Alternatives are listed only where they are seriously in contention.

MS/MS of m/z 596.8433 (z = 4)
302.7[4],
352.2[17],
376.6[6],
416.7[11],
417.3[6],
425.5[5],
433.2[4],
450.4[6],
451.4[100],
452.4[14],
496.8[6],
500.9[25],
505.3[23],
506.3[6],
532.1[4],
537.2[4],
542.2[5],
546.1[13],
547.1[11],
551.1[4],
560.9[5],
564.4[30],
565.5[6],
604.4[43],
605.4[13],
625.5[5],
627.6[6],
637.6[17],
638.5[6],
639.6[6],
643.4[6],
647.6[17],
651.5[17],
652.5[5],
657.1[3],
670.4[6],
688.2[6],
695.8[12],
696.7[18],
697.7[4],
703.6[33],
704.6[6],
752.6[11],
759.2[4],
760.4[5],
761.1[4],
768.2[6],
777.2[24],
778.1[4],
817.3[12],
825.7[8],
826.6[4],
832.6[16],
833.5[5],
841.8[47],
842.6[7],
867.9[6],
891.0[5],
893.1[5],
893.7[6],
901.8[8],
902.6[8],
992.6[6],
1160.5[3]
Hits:
1. (+304.21)-AEVVEC(+57.02)VSLVELTSLK(+304.21)	0.99
PTMs: an iTRAQ 8-plex tag on the N-terminus, carbamidomethylation on C6 and an iTRAQ 8-plex tag on K16; Molecular formula: C91[13C]14H182N24[15N]2O33S; Error: -2.2 ppm; Intensity explained: 57%; Cleavages seen: 11 of 15
Ion assignments: b_4++ (352.2); y_1+ (451.4); y_1+ 13C (452.4); b_2+ (505.3); b_2+ 13C (506.3); y_2+ (564.4); y_2+ 13C (565.5); b_9-H2O++ (637.6); y_9++ (647.6); y_3+ (651.5); y_3+ 13C (652.5); b_10++ (695.8); b_4+ (703.6); b_4+ 13C (704.6); y_4+ (752.6); y_11++ (777.2); b_12++ (817.3); b_5+ or y_12-H2O++ (832.6); y_12++ (841.8); y_13++ (891.0); b_6+ (992.6)

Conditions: Organism: Rattus rattus. Sample details: material: INS-1E insulinoma cells; strain: INS-1E. The sample was digested using trypsin. MS2 spectra: CID, acquired on LTQ Orbitrap Velos. Fragment masses are of low resolution, good to about 0.5 m/z.